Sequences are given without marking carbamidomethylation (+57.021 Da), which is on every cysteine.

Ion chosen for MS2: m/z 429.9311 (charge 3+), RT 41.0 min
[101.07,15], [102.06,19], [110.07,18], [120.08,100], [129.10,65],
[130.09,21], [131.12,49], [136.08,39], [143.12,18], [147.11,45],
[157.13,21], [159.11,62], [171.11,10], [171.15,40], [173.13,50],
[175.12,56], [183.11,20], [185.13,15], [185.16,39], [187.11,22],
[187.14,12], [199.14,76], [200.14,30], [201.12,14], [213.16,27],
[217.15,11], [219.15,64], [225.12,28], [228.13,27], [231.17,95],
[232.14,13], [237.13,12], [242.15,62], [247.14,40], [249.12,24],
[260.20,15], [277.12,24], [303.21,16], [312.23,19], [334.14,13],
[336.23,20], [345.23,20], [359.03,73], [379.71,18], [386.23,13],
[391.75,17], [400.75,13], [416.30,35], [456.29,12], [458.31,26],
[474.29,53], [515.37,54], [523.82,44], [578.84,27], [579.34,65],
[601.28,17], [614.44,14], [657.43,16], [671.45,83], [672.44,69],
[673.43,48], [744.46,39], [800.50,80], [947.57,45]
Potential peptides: {"IQVFEGVVLKR": "99%"}
Mods: none
Chemical formula: C60H102N16O15
Theoretical neutral mass: 1286.7711 Da
Bond coverage: 9 of 10
Fragment annotation:
mz,ion
120.08,F immonium
671.45,y6
800.50,y7
579.34,y10-17^2
242.15,b2
175.12,y1
515.37,y4
474.29,y8^2
947.57,y8
523.82,y9^2
416.30,y3
200.14,y3-17^2
225.12,b2-17
578.84,y10-18^2
336.23,y6^2
312.23,int VVL
102.06,E immonium
391.75,y7-18^2
303.21,y2
101.07,Q immonium
614.44,y5
400.75,y7^2
334.14,int FEG

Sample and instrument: The digestion used trypsin.